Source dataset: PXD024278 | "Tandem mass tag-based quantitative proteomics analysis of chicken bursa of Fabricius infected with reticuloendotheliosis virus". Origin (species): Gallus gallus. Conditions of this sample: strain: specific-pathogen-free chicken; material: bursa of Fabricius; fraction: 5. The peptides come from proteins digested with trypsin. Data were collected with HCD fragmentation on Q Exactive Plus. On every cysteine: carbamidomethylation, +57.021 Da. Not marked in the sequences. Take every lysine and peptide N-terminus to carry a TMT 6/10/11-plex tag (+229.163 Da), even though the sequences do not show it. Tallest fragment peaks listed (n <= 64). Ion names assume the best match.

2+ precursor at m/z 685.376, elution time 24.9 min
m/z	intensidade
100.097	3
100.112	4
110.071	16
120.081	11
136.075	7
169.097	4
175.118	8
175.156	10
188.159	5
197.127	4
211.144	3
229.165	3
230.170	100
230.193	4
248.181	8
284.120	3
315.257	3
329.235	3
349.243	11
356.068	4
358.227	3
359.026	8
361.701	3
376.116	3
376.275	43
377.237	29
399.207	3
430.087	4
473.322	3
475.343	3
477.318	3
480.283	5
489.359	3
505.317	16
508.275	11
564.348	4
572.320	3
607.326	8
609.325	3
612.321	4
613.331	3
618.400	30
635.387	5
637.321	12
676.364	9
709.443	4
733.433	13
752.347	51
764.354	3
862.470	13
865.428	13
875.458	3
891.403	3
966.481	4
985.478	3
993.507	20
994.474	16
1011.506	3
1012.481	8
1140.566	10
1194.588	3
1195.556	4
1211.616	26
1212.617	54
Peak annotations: 376.275 = y1 | 505.317 = y2 | 618.400 = y3 | 733.433 = y4 | 862.470 = y5 | 993.507 = y6 | 377.237 = b1 | 508.275 = b2 | 637.321 = b3 | 752.347 = b4 | 865.428 = b5 | 994.474 = b6 | 349.243 = a1 | 480.283 = a2 | 609.325 = a3 | 966.481 = a6 | 676.364 = precursor-H2O²⁺ | 376.116 = int. MED | 120.081 = immonium F | 230.170 = tag ion
Ranking:
1) FMEDIEK (confidence 99%)
Modifications: only the fixed ones
Formula: C56[13C]8H102N10[15N]2O18S
Intensity explained: 60%
Bonds covered: 6 of 6
Observed mass: 1368.737 Da